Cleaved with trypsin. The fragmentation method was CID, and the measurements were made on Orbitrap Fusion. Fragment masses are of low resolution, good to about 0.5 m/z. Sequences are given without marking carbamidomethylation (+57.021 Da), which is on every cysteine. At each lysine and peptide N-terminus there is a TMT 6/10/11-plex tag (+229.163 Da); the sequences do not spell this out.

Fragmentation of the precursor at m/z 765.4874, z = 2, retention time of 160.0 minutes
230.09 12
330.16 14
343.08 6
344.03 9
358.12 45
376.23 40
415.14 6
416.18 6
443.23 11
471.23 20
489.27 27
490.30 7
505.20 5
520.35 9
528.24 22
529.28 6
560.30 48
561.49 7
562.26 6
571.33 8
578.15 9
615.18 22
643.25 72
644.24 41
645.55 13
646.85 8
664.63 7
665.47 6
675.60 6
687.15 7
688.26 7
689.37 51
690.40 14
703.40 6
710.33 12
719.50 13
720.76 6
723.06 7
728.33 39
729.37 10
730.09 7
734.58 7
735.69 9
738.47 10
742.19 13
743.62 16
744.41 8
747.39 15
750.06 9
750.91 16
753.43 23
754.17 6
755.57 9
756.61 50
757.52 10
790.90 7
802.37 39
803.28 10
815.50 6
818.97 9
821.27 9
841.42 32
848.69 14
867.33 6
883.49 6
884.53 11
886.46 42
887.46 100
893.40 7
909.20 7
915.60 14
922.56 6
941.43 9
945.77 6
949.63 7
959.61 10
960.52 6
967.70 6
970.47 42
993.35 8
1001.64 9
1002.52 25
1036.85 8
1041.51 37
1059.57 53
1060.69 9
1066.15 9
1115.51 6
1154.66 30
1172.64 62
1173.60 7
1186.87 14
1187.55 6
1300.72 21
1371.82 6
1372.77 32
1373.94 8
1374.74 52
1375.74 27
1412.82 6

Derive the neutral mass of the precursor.
Mass (neutral) 1528.960 Da, computed as (m/z − 1.00728) × 2.

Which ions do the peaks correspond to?
376.23 is y1 +K, 489.27 is y2 +L, 560.30 is y3 +A, 689.37 is y4 +E, 802.37 is y5 +I, 915.60 is y6 +L, 1002.52 is y7 +S, 1059.57 is y8 +G, 1172.64 is y9 +L, 358.12 is b1 +Q, 471.23 is b2 +L, 528.24 is b3 +G, 615.18 is b4 +S, 728.33 is b5 +L, 841.42 is b6 +I, 970.47 is b7 +E, 1041.51 is b8 +A, 1154.66 is b9 +L, 710.33 is b5-H2O, 330.16 is a1, 443.23 is a2, 756.61 is p-H2O++, 490.30 is y2 13C, 529.28 is b3 13C, 561.49 is y3 13C, 690.40 is y4 13C, 729.37 is b5 13C, 803.28 is y5 13C, 1060.69 is y8 13C, 1173.60 is y9 13C

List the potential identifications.
QLGSLIEALK (99%)

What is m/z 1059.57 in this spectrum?
m/z 1059.57: y8, the last 8 residues (GSLIEALK), charge 1+.

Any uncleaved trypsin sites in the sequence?
No.

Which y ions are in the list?
y1, y2, y3, y4, y5, y6, y7, y8 and y9.